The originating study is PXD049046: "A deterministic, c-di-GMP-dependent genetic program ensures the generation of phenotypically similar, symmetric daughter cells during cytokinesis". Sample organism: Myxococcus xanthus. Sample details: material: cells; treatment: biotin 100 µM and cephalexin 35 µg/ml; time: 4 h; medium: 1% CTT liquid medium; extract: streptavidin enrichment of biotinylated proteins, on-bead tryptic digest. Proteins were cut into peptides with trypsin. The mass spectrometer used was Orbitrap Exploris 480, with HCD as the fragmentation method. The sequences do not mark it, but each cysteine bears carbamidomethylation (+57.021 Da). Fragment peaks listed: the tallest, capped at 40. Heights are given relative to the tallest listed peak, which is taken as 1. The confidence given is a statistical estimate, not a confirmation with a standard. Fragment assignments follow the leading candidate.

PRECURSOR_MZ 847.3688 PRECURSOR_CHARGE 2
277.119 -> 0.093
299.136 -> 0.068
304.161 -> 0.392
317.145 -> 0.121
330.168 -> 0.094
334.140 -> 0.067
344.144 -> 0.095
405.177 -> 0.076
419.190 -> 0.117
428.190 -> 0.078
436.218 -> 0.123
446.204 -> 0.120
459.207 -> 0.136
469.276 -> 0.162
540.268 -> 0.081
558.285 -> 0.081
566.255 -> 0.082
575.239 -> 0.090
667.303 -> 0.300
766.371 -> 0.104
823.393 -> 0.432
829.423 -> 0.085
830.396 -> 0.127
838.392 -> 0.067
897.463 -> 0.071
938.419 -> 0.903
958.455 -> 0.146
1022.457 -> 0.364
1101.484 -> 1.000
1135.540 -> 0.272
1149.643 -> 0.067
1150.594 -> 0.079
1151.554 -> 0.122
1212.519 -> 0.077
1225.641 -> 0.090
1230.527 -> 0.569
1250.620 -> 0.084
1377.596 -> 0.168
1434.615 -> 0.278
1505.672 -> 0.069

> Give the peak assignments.
1101.484: y9+ | 938.419: y8+ | 1230.527: y10+ | 823.393: y7+ | 304.161: y2+ | 667.303: y5+ | 1434.615: y12+ | 1377.596: y11+ | 317.145: b4+ | 446.204: b5-H2O+ | 419.190: y3+ | 766.371: y6+ | 277.119: internal-FE | 566.255: y4+ | 1212.519: y10-H2O+ | 405.177: internal-AGFE | 299.136: b4-H2O+ | 334.140: internal-GFE

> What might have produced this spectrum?
TSAGFEYN[Deamidated]GVTFDER
Confidence: high

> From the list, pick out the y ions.
y2, y3, y4, y5, y6, y7, y8, y9, y10, y11 and y12.

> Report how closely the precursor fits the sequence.
Using the theoretical m/z of 847.3706, one obtains an error of -2.2 ppm.

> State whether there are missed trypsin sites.
No missed cleavages.

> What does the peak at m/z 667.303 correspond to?
m/z: 667.303 | Ion: y5+ | Description: the last 5 residues (TFDER), charge 1+